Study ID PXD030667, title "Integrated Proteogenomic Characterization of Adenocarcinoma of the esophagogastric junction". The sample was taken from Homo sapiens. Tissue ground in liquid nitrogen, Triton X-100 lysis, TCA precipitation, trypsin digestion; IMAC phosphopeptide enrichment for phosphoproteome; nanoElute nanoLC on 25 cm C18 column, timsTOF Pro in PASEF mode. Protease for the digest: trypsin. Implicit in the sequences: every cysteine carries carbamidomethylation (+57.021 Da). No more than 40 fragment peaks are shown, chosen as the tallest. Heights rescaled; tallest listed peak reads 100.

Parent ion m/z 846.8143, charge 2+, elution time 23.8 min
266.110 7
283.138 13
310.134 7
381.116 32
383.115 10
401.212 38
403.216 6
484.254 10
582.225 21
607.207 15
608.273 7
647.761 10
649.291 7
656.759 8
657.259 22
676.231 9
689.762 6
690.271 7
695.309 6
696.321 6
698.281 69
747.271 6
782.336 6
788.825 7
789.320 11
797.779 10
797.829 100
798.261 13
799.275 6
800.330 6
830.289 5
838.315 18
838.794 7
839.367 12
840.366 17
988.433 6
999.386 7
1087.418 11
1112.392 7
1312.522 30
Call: AQT[Phospho]PESCGSLT[Phospho]PER 0.99
Modified residues: phosphorylation on T3 and phosphorylation on T11 | Calculated monoisotopic mass: 1691.6263 Da | Precursor error: -7.3 ppm | Bonds covered: 9 of 13 | Order taken from the database: A1-Q2, P4-E5, P12-R14
Fragment matches: parent-H3PO4^2 = 797.829 | y12-H3PO4^2 = 698.281 | y3 = 401.212 | b3 = 381.116 | y11 = 1312.522 | y4 = 582.225 | parent-NH3^2 = 838.315 | b5 = 607.207 | b3-H3PO4 = 283.138 | y7 = 839.367 | y4-H3PO4 = 484.254 | y11-H2O^2 = 647.761 | b6-H2O = 676.231 | y11^2 = 656.759 | y8 = 999.386 | y6 = 782.336 | y5 = 695.309 | y9-H3PO4 = 988.433 | y12^2 = 747.271